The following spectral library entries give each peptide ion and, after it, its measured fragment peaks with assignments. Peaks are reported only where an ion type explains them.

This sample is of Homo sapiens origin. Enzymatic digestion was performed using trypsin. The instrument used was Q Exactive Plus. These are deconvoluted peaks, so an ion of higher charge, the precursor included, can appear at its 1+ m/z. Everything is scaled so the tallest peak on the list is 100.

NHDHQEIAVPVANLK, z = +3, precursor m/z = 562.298
101.071=1 [Imm-Q]
129.102=5 [y1-H2O]
147.112=3 [y1]
169.133=4 [internal VP-CO]
197.127=3 [internal VP]
252.108=3 [b2]
268.165=2 [internal AVP]
316.630=7 [b5²⁺]
372.637=2 [b6-NH3²⁺]
374.238=2 [y3]
382.206=5 [internal PVAN]
429.181=3 [b7-NH3²⁺]
445.274=7 [y4]
464.701=4 [b8-NH3²⁺]
495.292=4 [internal PVANL]
504.191=1 [b4]
544.345=3 [y5]
632.248=1 [b5]
641.397=100 [y6]
733.300=6 [a6]
740.464=6 [y7]
761.294=63 [b6]
811.500=11 [y8]
846.384=17 [a7]
874.378=46 [b7]
917.421=2 [a8]
928.383=1 [b8-NH3]
945.416=61 [b8]
1044.481=9 [b9]
Estimated probability: 99%